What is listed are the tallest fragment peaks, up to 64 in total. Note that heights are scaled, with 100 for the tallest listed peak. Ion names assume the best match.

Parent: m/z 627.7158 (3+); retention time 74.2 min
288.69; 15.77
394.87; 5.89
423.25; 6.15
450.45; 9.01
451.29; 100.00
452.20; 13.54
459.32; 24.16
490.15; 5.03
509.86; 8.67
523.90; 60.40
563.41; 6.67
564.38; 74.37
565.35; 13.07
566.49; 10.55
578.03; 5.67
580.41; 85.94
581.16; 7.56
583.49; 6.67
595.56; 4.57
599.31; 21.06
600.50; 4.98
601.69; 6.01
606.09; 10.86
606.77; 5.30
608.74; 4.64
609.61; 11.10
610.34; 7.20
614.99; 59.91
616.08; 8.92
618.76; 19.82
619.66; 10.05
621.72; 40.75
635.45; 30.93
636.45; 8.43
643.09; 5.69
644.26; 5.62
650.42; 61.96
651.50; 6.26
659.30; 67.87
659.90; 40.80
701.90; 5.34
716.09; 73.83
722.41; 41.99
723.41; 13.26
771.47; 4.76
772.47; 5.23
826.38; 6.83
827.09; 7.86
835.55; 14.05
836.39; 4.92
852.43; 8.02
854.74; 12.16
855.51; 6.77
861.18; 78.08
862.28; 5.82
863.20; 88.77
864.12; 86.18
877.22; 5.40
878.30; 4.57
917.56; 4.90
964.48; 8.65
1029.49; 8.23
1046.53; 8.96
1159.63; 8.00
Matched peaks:
y1 +K(tmtpro): 451.29
y2 +L: 564.38
y3 +A: 635.45
y4 +S: 722.41
y5 +L: 835.55
y6 +E: 964.48
b2^2 +(tmtpro)-RD: 288.69
b4^2 +IV: 394.87
b5 +E: 917.56
b5^2: 459.32
b6 +E: 1046.53
b6^2: 523.90
b7 +L: 1159.63
b7^2: 580.41
b9^2 +SA: 659.30
b10^2 +L: 716.09
y10-18^2: 701.90
b4-17: 771.47
b5-18^2: 450.45
b6-17: 1029.49
b8-18^2: 614.99
b9-18^2: 650.42
precursor-18^3: 621.72
y1+i: 452.20
y2+i: 565.35
y3+i: 636.45
y4+i: 723.41
y5+i: 836.39
Proposed peptides:
1) (tmtpro)-RDIVEELSALK(tmtpro), very high, 99%
Calculated mass: 1880.1228 Da | Explained intensity: 61% | Protein match: Proliferation marker protein Ki-67 (MKI67, P46013) | Protein's organism: Homo sapiens

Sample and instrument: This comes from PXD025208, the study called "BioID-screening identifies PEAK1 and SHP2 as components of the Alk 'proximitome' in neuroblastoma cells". organism=Homo sapiens. Sample details: strain: neuroblastoma cell line expressing inducible ALK-BirA*; material: cells; extract: streptavidin pull-down of biotinylated proteins. Protease used: trypsin. Recorded with CID fragmentation (instrument: Orbitrap Fusion Lumos). The fragment scans are low resolution (about ±0.5 m/z).